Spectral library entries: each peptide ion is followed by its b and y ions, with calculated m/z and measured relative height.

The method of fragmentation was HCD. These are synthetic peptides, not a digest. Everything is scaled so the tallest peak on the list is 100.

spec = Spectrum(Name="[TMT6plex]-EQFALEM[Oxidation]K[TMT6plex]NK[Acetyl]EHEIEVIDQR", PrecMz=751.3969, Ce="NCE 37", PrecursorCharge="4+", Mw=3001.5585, mz=[175.119,303.178,359.213,418.204,487.271,531.289,569.796,579.320,630.357,634.340,637.016,668.020,705.377,711.035,726.402,748.729,759.400,783.424,791.744,818.461,824.766,868.476,872.484,900.803,932.998,947.504,1001.526,1138.585], i=[8,100,5,3,7,5,3,2,9,7,1,8,12,10,2,3,13,3,7,6,1,3,15,2,7,6,9,3], assignment=["y1","y2","b1","y3","b2","y4","y9++","b10+++","y5","b3","y13+++","b12+++","b4","b13+++","b8++","b14+++","y6","b9++","b15+++","b5","b16+++","b10++","y7","b18+++","b11++","b6","y8","y9"])

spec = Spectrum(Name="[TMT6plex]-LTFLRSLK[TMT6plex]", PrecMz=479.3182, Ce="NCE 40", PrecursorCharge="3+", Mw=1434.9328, mz=[343.254,366.750,376.276,423.292,430.781,444.302,474.297,489.360,496.826,530.839,547.350,576.392,591.370,704.454,732.493,1060.672,1093.693], i=[40,5,100,4,24,89,11,45,5,6,34,99,97,33,2,4,5], assignment=["b1","y4++","y1","y5++","b5++","b2","b6++","y2","y6++","b7++","y7++","y3","b3","b4","y4","b7","y7"])

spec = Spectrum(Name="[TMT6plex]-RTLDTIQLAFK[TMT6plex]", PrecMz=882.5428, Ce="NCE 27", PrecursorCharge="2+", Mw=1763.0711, mz=[376.276,386.271,523.344,585.856,594.381,600.403,694.909,707.465,715.430,835.524,929.562,1049.656,1057.620,1170.704,1241.741,1378.814,1388.810], i=[37,12,23,4,18,5,4,7,100,8,6,81,5,7,9,8,12], assignment=["y1","b1","y2","b8++","y3","b3","b10++","y4","b4","y5","b6","y7","b7","b8","b9","y10","b10"])

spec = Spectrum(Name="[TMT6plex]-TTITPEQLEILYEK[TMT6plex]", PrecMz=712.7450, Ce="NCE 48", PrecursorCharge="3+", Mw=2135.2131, mz=[331.218,376.276,432.266,505.318,545.350,646.397,668.382,781.466,872.493,894.550,1000.551,1242.678], i=[13,51,37,31,52,100,36,11,25,2,18,2], assignment=["b1","y1","b2","y2","b3","b4","y3","y4","b6","y5","b7","b9"])

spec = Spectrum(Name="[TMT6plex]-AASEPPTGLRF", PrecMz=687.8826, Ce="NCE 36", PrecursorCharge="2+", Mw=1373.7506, mz=[166.086,301.207,322.187,372.244,459.276,492.293,588.319,593.341,605.343,685.372,690.393,787.446,883.472,916.489,940.494,1003.521,1053.578,1074.558], i=[2,19,2,14,19,3,87,2,16,10,5,100,6,3,11,11,6,18], assignment=["y1","b1","y2","b2","b3","y4","b4","y5","b10++","b5","y6","y7","b7","y8","b8","y9","b9","y10"])

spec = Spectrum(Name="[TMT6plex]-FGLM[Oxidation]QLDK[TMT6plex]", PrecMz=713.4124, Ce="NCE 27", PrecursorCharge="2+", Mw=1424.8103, mz=[376.276,377.239,434.260,491.303,547.344,604.387,694.380,732.445,822.438,879.481,935.522,1049.586,1050.549], i=[100,22,10,15,18,7,9,11,4,6,6,10,29], assignment=["y1","b1","b2","y2","b3","y3","b4","y4","b5","y5","b6","y7","b7"])

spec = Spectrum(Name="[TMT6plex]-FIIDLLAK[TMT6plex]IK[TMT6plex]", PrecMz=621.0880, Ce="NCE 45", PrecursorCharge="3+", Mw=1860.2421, mz=[376.276,377.239,489.360,490.323,572.415,603.407,718.434,831.518,917.655,944.602,1015.639], i=[67,82,43,42,13,15,100,29,25,23,17], assignment=["y1","b1","y2","b2","y6++","b3","b4","b5","y4","b6","b7"])

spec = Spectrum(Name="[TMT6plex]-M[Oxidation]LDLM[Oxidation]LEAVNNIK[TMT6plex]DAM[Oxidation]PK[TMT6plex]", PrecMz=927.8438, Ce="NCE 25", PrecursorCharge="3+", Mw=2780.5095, mz=[473.328,605.317,691.401,1046.065,1089.107,1155.101], i=[100,50,50,100,50,50], assignment=["y2","b3","y4","b14++","y15++","b16++"])

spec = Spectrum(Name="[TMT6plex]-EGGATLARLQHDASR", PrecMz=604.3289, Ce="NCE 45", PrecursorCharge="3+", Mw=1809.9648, mz=[175.119,262.151,293.141,333.188,359.213,416.234,448.215,473.256,493.285,544.293,549.827,585.274,613.856,645.341,682.386,713.333,726.887,739.899,758.425,818.934,826.417,829.462], i=[100,10,5,93,18,12,23,25,14,50,3,19,33,66,4,18,8,15,21,3,25,15], assignment=["y1","y2","y5++","y3","b1","b2","y4","b3","b8++","b4","b9++","y5","b10++","b5","b11++","y6","y14++","b12++","b6","b14++","y7","b7"])

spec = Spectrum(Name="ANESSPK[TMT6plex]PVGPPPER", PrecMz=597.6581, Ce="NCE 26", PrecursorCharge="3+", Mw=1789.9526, mz=[175.119,186.087,298.164,315.130,326.674,401.214,402.162,424.735,472.256,489.194,498.267,520.782,570.317,595.320,598.827,603.364,647.354,651.890,695.406,738.922,744.406,751.410,803.444,808.928,848.462,943.505,1196.647], i=[4,22,6,15,1,2,5,34,12,4,5,3,8,17,9,7,2,100,31,45,2,7,28,2,64,16,2], assignment=["y1","b2","y5++","b3","y6++","y3","b4","y8++","b7++","b5","y4","b8++","b9++","y5","b10++","y9++","b11++","y10++","y11++","y12++","b13++","y7","y13++","b14++","y8","b7","b10"])